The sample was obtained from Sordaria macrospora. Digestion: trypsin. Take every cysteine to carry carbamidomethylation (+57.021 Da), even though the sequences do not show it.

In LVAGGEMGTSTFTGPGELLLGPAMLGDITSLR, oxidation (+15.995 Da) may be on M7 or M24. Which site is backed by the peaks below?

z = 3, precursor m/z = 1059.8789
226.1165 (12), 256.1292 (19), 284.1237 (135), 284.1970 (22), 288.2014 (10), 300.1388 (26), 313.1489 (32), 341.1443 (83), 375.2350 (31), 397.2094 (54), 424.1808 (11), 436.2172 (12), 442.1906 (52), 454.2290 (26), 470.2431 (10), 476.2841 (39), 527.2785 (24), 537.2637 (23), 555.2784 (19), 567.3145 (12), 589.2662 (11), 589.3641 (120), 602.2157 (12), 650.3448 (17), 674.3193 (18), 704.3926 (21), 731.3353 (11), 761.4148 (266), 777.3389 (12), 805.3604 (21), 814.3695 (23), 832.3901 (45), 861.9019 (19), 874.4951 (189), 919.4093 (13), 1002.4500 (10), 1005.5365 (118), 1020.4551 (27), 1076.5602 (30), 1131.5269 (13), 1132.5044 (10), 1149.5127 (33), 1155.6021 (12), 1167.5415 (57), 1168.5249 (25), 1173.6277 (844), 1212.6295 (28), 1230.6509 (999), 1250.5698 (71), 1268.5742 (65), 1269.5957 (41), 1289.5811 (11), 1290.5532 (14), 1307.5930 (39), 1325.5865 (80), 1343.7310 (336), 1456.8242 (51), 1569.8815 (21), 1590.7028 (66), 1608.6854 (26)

A fit to y11 at 1173.6277, y12 at 1230.6509 and y13 at 1343.7310 is obtained with M7 and not with M24. The site is M7: LVAGGEM[Oxidation]GTSTFTGPGELLLGPAMLGDITSLR.

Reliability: 0.99
Assignments:
226.1165 int. GPA
256.1292 int. TGP
284.1237 int. PGE
284.1970 b3
288.2014 y2
300.1388 int. PAM
313.1489 int. TGPG
341.1443 int. GPGE
375.2350 y3
397.2094 int. PGEL
470.2431 int. PAMLG
476.2841 y4
527.2785 b6
589.3641 y5
674.3193 b7
704.3926 y6
731.3353 b8
761.4148 y7
814.3695 b9-H2O
832.3901 b9
874.4951 y8
919.4093 b10
1002.4500 b11-H2O
1005.5365 y9
1020.4551 b11
1076.5602 y10
1149.5127 b12-H2O
1155.6021 y11-H2O
1167.5415 b12
1173.6277 y11
1212.6295 y12-H2O
1230.6509 y12
1250.5698 b13-H2O
1268.5742 b13
1307.5930 b14-H2O
1325.5865 b14
1343.7310 y13
1456.8242 y14
1569.8815 y15
1590.7028 b17-H2O